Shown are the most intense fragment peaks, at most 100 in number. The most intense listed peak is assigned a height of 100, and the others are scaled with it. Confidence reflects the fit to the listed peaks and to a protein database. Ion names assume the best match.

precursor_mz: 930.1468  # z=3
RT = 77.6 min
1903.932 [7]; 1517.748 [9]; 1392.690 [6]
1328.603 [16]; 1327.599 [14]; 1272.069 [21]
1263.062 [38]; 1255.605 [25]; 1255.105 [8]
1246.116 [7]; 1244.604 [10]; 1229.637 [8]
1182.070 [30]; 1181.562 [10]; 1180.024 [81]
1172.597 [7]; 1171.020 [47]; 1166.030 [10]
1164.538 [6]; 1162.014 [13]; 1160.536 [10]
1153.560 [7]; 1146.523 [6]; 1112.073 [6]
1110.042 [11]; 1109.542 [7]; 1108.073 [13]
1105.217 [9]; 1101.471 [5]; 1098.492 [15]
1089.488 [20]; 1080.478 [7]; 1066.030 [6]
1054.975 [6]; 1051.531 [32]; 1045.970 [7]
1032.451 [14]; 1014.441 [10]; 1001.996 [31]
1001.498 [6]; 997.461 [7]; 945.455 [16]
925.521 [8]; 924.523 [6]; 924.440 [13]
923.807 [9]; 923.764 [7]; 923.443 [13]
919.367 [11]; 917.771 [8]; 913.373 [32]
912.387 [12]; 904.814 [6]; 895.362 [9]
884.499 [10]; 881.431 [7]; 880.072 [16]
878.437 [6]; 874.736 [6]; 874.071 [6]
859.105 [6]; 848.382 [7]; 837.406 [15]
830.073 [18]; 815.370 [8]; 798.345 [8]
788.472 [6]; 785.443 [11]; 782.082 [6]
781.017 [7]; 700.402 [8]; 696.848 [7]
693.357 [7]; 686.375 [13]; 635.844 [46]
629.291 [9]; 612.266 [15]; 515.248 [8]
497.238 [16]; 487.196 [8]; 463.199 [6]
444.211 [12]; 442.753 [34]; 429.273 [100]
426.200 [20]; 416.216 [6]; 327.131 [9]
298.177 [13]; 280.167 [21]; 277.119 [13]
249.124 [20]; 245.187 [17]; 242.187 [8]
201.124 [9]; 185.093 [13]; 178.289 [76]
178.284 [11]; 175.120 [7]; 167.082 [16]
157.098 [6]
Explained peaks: 175.120 (y1), 884.499 (y7), 442.753 (y7++), 635.844 (y11++), 881.431 (y15++), 686.375 (b6), 785.443 (b7), 1001.498 (b18++)
Interpretation: TDLDKLVIEM[Oxidation]ETNGTIDPEE[Methyl]AIRR, 15%; alternatively TDLDKLVIEM[Oxidation]ETNGTIDPE[Methyl]EAIRR, 15%; alternatively TDLDKLVIEM[Oxidation]ETNGTIDPEEAIR[Methyl]R, 10%
The doubt is over which residue is modified.

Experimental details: Organism of origin: Escherichia coli. The sample: fraction: peptide SEC fraction 7. The digestion used trypsin. Mass spectrometer: Orbitrap Fusion Lumos. Fragmentation method: HCD.